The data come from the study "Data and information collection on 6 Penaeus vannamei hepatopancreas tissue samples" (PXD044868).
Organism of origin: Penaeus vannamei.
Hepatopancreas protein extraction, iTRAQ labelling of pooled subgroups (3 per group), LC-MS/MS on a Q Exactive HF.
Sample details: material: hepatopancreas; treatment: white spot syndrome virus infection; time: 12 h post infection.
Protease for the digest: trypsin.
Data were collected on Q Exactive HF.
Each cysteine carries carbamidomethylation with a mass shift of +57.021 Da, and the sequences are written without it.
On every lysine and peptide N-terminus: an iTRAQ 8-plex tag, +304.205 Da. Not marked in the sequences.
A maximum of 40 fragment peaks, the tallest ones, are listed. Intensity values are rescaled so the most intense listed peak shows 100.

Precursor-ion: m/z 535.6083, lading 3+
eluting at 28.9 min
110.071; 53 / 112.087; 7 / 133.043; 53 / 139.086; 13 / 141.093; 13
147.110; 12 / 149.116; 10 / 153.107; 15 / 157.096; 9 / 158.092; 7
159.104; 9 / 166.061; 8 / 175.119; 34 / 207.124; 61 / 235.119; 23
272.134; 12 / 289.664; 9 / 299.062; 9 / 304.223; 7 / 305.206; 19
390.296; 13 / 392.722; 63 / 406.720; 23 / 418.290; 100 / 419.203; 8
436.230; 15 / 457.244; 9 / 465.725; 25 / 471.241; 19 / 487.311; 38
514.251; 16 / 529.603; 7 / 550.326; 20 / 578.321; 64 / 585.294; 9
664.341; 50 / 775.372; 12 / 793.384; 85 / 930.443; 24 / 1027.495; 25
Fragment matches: y1 +R at 175.12, y3 +FN at 436.23, y5 +EV at 664.34, y6 +E at 793.38, y7 +H at 930.44, y7++ at 465.73, y8 +P at 1027.50, y8++ at 514.25, b2 +LC at 578.32, b4++ +PH at 406.72, b5++ +E at 471.24, b7++ +EV at 585.29, y1-NH3 at 158.09, y2-NH3 at 272.13, y3-NH3 at 419.20, y6-H2O at 775.37, parent-H2O+++ at 529.60, int PH-CO at 207.12, int PH at 235.12, immonium H at 110.07, immonium R-NH3 at 112.09, immonium C(cam) at 133.04
Best hit: LCPHEEVFNR - 99%
Modifications: only the fixed ones
Precursor mass error: -3.3 ppm
Observed mass: 1603.803 Da
Peptide ends: one end was not made by the enzyme
Stretches of unproven order: L1-C2, E6-V7, F8-N9